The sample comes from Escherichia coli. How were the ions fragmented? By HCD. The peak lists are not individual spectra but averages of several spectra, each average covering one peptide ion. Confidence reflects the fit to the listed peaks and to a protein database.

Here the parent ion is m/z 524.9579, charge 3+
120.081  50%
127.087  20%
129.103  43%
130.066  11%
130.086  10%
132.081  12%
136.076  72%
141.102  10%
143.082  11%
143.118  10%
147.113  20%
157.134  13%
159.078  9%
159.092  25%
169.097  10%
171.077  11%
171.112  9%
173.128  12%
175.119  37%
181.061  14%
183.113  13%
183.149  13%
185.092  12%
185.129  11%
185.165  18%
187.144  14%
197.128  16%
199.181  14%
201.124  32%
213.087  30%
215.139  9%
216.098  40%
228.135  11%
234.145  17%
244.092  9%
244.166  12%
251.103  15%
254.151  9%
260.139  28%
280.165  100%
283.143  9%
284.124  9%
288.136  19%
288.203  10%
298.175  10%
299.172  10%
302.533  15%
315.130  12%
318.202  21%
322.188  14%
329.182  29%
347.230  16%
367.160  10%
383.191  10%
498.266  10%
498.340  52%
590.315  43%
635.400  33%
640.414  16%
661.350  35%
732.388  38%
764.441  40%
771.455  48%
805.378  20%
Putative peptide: SQLIDK(carb)IAAGADISK, probability 99%
Elemental formula: C67H117N19O24
Calculated monoisotopic mass: 1571.8519 Da
Cleavages seen: 8 of 14
Protein match: DNA-binding protein HU-beta (hupB, P0ACF4)
Position in protein: 4-18
Protein's organism: Escherichia coli
Labelled peaks: y1-H2O = 129.103, y1-NH3 = 130.086, y1 = 147.113, b2 = 216.098, y2 = 234.145, b3 = 329.182, y3 = 347.230, y6 = 590.315, y7 = 661.350, y8 = 732.388